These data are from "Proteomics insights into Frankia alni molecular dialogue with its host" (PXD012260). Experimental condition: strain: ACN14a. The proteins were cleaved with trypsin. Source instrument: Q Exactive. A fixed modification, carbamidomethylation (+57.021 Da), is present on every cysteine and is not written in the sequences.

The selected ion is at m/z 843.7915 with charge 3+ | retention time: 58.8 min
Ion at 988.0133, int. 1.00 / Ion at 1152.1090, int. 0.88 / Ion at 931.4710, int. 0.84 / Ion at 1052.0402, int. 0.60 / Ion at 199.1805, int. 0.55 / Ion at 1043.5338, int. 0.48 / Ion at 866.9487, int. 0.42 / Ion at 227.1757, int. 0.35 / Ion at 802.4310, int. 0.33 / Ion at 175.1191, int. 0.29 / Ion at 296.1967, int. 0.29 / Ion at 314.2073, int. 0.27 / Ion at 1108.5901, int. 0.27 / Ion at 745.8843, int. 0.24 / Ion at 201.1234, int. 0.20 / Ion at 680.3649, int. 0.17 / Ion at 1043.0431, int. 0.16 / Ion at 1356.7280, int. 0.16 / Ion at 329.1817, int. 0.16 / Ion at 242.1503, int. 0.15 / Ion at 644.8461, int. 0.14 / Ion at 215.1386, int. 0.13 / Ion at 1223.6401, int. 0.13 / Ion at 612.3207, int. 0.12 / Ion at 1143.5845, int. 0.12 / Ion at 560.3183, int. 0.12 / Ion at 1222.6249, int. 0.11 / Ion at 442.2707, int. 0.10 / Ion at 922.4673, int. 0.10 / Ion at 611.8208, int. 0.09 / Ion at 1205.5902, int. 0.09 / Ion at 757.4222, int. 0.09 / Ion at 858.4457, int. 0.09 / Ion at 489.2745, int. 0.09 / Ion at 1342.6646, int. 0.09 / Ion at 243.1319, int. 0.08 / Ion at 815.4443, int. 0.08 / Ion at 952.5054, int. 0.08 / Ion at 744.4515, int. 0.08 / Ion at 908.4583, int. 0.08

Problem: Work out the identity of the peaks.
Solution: 988.0133 = y17++, 1152.1090 = y20++, 931.4710 = y16++, 1052.0402 = y18++, 199.1805 = a2, 1043.5338 = y18-NH3++, 866.9487 = y15++, 227.1757 = b2, 802.4310 = y14++, 175.1191 = y1, 296.1967 = b3-H2O, 314.2073 = b3, 1108.5901 = y19++, 745.8843 = y13++, 201.1234 = int(LS), 680.3649 = y12++, 1043.0431 = y18-H2O++, 329.1817 = int(SLQ), 242.1503 = int(LQ), 644.8461 = y11++, 215.1386 = int(LT), 1143.5845 = y20-NH3++, 922.4673 = y16-H2O++, 243.1319 = int(LE)

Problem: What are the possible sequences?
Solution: {"LLSLQLEELMAGVETERELTVR": "high"}